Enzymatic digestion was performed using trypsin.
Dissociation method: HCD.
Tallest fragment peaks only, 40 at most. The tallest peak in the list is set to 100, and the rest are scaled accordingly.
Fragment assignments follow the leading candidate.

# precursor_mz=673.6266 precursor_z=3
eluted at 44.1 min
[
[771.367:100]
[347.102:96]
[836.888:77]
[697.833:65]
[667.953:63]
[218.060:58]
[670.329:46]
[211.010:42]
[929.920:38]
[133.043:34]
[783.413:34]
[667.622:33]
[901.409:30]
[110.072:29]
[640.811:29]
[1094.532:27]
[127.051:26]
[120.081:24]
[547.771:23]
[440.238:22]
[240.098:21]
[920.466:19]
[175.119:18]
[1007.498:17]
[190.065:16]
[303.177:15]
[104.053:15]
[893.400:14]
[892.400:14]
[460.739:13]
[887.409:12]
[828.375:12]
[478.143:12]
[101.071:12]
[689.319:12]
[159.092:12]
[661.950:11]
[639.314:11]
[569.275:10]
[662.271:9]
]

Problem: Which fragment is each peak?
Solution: 175.119: y(1); 303.177: y(2); 440.238: y(3); 569.275: y(4); 670.329: y(5); 783.413: y(6); 920.466: y(7); 460.739: y(7)²⁺; 1007.498: y(8); 1094.532: y(9); 547.771: y(9)²⁺; 640.811: y(10)²⁺; 697.833: y(11)²⁺; 771.367: y(12)²⁺; 836.888: y(13)²⁺; 901.409: y(14)²⁺; 929.920: y(15)²⁺; 218.060: b(2); 347.102: b(3); 478.143: b(4); 689.319: y(11)-NH3²⁺; 828.375: y(13)-NH3²⁺; 892.400: y(14)-H2O²⁺; 133.043: a(1); 190.065: a(2); 667.622: p-H2O³⁺; 667.953: p-NH3³⁺; 101.071: imm. Q; 104.053: imm. M; 110.072: imm. H; 120.081: imm. F; 159.092: imm. W

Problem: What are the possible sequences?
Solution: C[Carbamidomethyl]GEMFNWSSHLTEHQR (near certain)

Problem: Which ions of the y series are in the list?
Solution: y1, y2, y3, y4, y5, y6, y7, y8, y9, y10, y11, y12, y13, y14 and y15.

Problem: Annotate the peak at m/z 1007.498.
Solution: It is y(8) at m/z 1007.498: the last 8 residues (SHLTEHQR), charge 1+.

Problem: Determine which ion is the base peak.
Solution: Ion: y(12)²⁺. m/z: 771.367. Corresponds to the last 12 residues (FNWSSHLTEHQR), charge 2+.

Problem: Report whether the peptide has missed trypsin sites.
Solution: Missed sites: 0.